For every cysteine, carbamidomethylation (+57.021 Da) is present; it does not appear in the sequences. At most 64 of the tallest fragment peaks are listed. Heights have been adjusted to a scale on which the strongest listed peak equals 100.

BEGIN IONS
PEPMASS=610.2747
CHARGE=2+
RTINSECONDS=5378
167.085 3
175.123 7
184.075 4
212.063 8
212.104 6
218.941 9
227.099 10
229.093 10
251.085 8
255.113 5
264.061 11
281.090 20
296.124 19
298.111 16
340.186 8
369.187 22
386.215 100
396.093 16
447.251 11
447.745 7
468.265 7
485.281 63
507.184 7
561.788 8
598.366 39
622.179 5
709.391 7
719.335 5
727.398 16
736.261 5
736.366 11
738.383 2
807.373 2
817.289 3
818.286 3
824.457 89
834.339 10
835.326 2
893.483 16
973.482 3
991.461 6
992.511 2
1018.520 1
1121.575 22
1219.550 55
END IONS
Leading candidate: NNS[Phospho]PEIVPNR
Posterior probability: 0.99
Other possibilities: none found
Modified residues: phosphorylation on S3
Chemical formula: C47H79N16O20P
Mass error: -3.7 ppm
Bonds covered: 6 of 9
Fragment assignments:
386.215	y3
824.457	y7
485.281	y4
1219.550	precursor
598.366	y5
369.187	y3-NH3
727.398	y6
396.093	b3
298.111	b3-H3PO4
893.483	y8-H3PO4
447.251	y8-H3PO4++
736.366	b7-H3PO4
834.339	b7
229.093	b2
340.186	int. PEI
212.063	b2-NH3
709.391	y6-H2O
507.184	int. S[Phospho]PEI
991.461	y8
212.104	int. PN
622.179	b5

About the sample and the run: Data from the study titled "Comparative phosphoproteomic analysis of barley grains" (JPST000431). Sample details: organism: Hordeum vulgare; material: seed embryo; extract: phosphopeptide enrichment (HAMMOC). Digestion of the proteins employed trypsin. MS/MS acquired on TripleTOF 5600.